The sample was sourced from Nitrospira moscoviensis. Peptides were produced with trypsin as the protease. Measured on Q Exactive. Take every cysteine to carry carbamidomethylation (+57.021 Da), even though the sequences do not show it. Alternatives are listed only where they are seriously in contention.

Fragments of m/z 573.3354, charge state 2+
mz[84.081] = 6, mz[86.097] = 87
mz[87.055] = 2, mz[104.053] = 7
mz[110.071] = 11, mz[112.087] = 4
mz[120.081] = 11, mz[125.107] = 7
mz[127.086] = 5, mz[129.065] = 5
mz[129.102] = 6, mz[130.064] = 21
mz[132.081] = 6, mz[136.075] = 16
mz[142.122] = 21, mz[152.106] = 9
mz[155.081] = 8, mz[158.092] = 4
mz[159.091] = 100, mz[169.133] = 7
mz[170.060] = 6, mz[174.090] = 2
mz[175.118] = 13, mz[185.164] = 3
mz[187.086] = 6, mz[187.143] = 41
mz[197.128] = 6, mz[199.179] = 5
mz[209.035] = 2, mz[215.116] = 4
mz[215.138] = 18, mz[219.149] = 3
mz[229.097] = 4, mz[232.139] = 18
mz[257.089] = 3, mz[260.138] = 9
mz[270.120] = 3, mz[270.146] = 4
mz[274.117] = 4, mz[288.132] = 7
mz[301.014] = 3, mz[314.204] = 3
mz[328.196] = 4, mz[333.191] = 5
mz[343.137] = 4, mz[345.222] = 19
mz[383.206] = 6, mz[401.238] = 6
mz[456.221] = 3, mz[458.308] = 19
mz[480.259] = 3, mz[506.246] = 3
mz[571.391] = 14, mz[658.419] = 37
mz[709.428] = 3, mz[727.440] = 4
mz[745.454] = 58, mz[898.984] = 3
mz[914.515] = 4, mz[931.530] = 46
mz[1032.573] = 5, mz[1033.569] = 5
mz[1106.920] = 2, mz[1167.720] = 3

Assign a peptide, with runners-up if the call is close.
LTWSSLILGR
ID confidence: 99%

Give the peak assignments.
86.10 is imm(L/I) | 112.09 is imm(R-NH3) | 158.09 is y1-NH3 | 159.09 is imm(W) | 175.12 is y1 | 187.14 is a2 | 197.13 is b2-H2O | 215.12 is y2-NH3 | 215.14 is b2 | 232.14 is y2 | 260.14 is int(TW-CO) | 270.12 is int(TW-H2O) | 274.12 is int(WS) | 288.13 is int(TW) | 314.20 is int(SLI) | 328.20 is y3-NH3 | 345.22 is y3 | 383.21 is b3-H2O | 401.24 is int(SSLI) | 458.31 is y4 | 571.39 is y5 | 658.42 is y6 | 727.44 is y7-H2O | 745.45 is y7 | 914.52 is y8-NH3 | 931.53 is y8 | 1032.57 is y9 | 1033.57 is y9 isotope

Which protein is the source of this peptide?
TonB-dependent receptor (NITMOv2_1614, A0A0K2GAR6), residues 365 to 374.